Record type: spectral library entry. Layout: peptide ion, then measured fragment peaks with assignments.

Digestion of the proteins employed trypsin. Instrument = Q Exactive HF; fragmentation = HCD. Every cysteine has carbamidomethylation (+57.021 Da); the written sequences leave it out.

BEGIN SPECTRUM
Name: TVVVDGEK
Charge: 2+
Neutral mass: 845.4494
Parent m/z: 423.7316
101.0715, 148
102.0554, 73 E immonium
110.0719, 66
115.0871, 63
129.0660, 59
129.1027, 187 y1-H2O
130.0503, 50
130.0864, 80 y1-NH3
133.0611, 387
136.0760, 134
147.0766, 110
147.1132, 162 y1
158.0923, 50
171.1495, 81
173.1288, 999 a2
175.1193, 193
201.1238, 211 b2
227.0677, 63
244.0931, 155
249.1599, 51
255.1461, 103
272.1722, 151
319.1729, 62
333.1772, 145 y3
338.1836, 68
359.2035, 171
405.2538, 72
406.2618, 947
432.2560, 61
440.2247, 49
448.2038, 132 y4
457.2518, 48
472.2896, 135
547.2734, 122 y5
561.2949, 65
568.2859, 74
589.2836, 132
601.3315, 206
632.3395, 68
646.3412, 351 y6
END SPECTRUM
Probability correct: 0.99

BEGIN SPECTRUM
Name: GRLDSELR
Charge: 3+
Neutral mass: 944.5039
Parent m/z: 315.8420
101.0715, 241
102.0555, 435 E immonium
110.0717, 158
114.0918, 210
116.0710, 738
117.0662, 361
120.0812, 337
126.0555, 169
129.0658, 274
129.1025, 884
130.0866, 603
141.0656, 130
143.1181, 367
147.1130, 953
156.0770, 224
157.0609, 238
157.1338, 390
158.0927, 235 y1-NH3
173.1289, 835
175.1195, 933 y1
197.1039, 452 b2-NH3
197.1287, 999
201.1238, 187
202.0823, 152
204.1344, 632
214.1297, 410 b2
218.1500, 156
242.1490, 203
260.1974, 300
288.2032, 856 y2
299.2188, 160 a3
353.1821, 142
371.2291, 309
388.2554, 154
399.2363, 205 y3-H2O
417.2470, 153 y3
442.2409, 381 b4
446.2724, 423
487.3213, 163
499.3262, 133
END SPECTRUM
Probability correct: 0.90

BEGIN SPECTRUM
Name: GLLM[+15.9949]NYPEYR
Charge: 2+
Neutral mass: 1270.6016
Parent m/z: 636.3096
101.0713, 123
102.0553, 69 E immonium
120.0813, 463
129.1023, 140
133.0608, 97
136.0758, 900 Y immonium
143.1179, 431 a2
147.1128, 140
155.0812, 80
156.0764, 86
157.1332, 76
166.0533, 293
169.0981, 77
171.1126, 228 b2
173.1290, 86
175.1199, 278 y1
180.1020, 482
197.1280, 105
198.0871, 78
201.1230, 86
261.1258, 127 LM[+15.9949] internal
262.0848, 124 M[+15.9949]N internal
263.1398, 307
284.1964, 273 b3
286.1202, 72
338.1818, 445 y2
375.1671, 105 LM[+15.9949]N internal
547.2501, 163 y4-NH3
564.2784, 999 y4
599.3226, 83
650.2880, 69
727.3388, 391 y5
737.4697, 100
820.9047, 77
841.3810, 659 y6
924.4234, 346 y7-CH4SO
955.7159, 78
988.4139, 159 y7
1037.5049, 119 y8-CH4SO
1141.3865, 91
END SPECTRUM
Probability correct: 0.99

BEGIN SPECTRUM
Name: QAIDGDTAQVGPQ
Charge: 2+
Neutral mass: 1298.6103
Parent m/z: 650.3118
101.0714, 92 a1
102.0550, 58
104.0532, 50
120.0810, 401
127.0867, 220 GP-CO internal
129.0662, 103 y1-H2O
129.1021, 46
130.0501, 69 y1-NH3
132.0767, 73
147.0764, 332 y1
155.0815, 352 GP internal
172.1082, 62 a2
200.1031, 99 b2
227.1029, 57 y2-NH3
228.1335, 55 QV internal
233.1650, 142
240.0976, 292
244.0904, 39
244.1292, 999 y2
258.1084, 412
261.1602, 91
284.1240, 47 y3-NH3
296.1604, 44 b3-NH3
301.1505, 553 y3
310.1028, 35
313.1867, 46 b3
359.1714, 116
375.2015, 73
387.1660, 306
400.2193, 80 y4
405.1760, 269
460.1653, 37
472.2544, 46
500.2477, 36
582.2518, 35 b6-H2O
683.3003, 34 b7-H2O
684.2824, 42 b7-NH3
772.3489, 41 b8
882.3936, 47 b9-H2O
900.3969, 39 b9
END SPECTRUM
Probability correct: 0.99

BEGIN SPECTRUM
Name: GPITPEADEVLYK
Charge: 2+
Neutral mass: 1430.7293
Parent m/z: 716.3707
101.0712, 172
120.0810, 64
127.0866, 487 a2
129.1024, 112 y1-H2O
130.0866, 86 y1-NH3
131.0702, 73
133.0606, 74
136.0756, 114 Y immonium
143.1174, 113
147.1015, 102
147.1125, 136 y1
155.0814, 999 b2
169.0606, 87
171.1125, 100
183.1487, 211
186.0870, 226
212.1028, 84
215.1386, 70 IT internal
227.1037, 77 PE internal
240.1699, 173 a3
250.1539, 105 b3-H2O
256.1290, 100
268.1651, 219 b3
298.1382, 95 PEA internal
310.1758, 92 y2
341.2169, 138 a4
351.2009, 91 b4-H2O
369.2151, 210 b4
413.1648, 64 PEAD internal
514.2070, 66
522.3251, 81 y4
532.2686, 171 y9++
542.2117, 104 PEADE internal
641.2749, 131 PEADEV internal
744.4007, 67
754.3461, 97
817.4609, 75
1063.5289, 688 y9
1164.5669, 213 y10
1277.6462, 79
END SPECTRUM
Probability correct: 0.99

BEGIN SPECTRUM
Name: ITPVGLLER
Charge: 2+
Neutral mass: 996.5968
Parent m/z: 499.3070
114.0920, 58
120.0812, 196
129.1026, 62
130.0866, 35
133.0609, 36
136.0758, 77
142.1228, 221
143.1180, 34 GL-CO internal
147.1026, 41
147.1133, 61
152.1068, 35
158.0924, 31 y1-NH3
169.1337, 922
171.1131, 85 GL internal
173.1290, 62
175.1192, 211 y1
181.0976, 55 TP-H2O internal
187.1442, 478 a2
197.1287, 335 b2-H2O
199.1079, 52 TP internal
215.1391, 255 b2
227.1747, 28 LL internal
235.1069, 48
254.1480, 103 PVG internal
272.1721, 30
294.1817, 48 y5++
304.1616, 39 y2
339.2399, 42
367.2318, 46 PVGL internal
392.2397, 599 y7++
417.2441, 94 y3
480.3208, 29 PVGLL internal
530.3306, 64 y4
539.3334, 35
570.3202, 29 y5-NH3
587.3516, 999 y5
686.4185, 379 y6
766.4423, 44 y7-NH3
783.4725, 872 y7
884.5259, 34 y8
END SPECTRUM
Probability correct: 0.99